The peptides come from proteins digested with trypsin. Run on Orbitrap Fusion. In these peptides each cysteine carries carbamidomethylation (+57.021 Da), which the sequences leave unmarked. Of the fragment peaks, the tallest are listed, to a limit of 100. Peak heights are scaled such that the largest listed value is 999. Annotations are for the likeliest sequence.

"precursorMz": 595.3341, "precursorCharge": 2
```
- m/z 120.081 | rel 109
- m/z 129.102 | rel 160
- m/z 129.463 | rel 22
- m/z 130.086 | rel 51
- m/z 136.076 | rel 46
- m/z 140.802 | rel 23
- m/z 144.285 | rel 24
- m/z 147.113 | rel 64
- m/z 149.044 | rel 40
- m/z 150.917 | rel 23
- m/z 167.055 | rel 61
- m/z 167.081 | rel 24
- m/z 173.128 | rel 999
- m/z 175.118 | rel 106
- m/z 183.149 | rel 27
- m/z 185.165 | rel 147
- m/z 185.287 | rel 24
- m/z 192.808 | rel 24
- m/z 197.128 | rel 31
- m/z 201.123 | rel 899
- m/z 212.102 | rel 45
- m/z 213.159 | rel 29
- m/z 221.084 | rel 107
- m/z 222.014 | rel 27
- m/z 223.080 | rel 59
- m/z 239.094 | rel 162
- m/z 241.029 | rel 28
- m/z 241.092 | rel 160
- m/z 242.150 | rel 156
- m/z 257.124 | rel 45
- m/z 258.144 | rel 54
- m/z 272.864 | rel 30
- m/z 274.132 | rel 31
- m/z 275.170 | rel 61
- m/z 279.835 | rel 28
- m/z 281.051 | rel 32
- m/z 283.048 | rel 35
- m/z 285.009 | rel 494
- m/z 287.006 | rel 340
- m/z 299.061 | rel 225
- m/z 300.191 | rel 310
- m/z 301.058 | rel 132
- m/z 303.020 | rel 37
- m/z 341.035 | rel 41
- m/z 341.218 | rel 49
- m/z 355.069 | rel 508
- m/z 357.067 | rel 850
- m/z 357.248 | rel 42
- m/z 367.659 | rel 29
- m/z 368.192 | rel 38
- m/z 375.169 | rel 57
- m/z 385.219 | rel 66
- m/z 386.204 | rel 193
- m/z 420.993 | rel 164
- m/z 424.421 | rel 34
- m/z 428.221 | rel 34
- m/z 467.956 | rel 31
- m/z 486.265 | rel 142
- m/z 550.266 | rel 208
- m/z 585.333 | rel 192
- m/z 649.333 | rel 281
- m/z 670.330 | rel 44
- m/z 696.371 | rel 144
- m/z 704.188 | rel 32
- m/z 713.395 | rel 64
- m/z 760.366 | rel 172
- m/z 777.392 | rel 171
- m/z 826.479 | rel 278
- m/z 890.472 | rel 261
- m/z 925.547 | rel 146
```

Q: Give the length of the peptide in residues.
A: 10 residues long.

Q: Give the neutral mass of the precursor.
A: First m/z − 1.00728, then × 2: 1188.654 Da.

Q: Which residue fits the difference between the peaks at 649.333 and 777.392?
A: The interval measures 128.059 and matches glutamine (Q), residue mass 128.059.

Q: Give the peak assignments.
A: y1+ +K at 147.11; y2+ +Q at 275.17; y4+ +M[Oxidation]Q at 550.27; y5+ +V at 649.33; y6+ +Q at 777.39; y7+ +L at 890.47; b2+ +SL at 201.12; b3+ +V at 300.19; y1-H2O+ at 129.10; y1-NH3+ at 130.09; y2-NH3+ at 258.14; y3-H2O+ at 385.22; y3-NH3+ at 386.20; y4-CH4SO+ at 486.27; y5-CH4SO+ at 585.33; y6-CH4SO+ at 713.40; y6-NH3+ at 760.37; y7-CH4SO+ at 826.48; y8-CH4SO+ at 925.55; a2+ at 173.13; internal VLQ at 341.22; internal QVM[Oxidation] at 375.17

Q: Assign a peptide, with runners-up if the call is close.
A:
- SLVLQVM[Oxidation]QQK, probability 0.99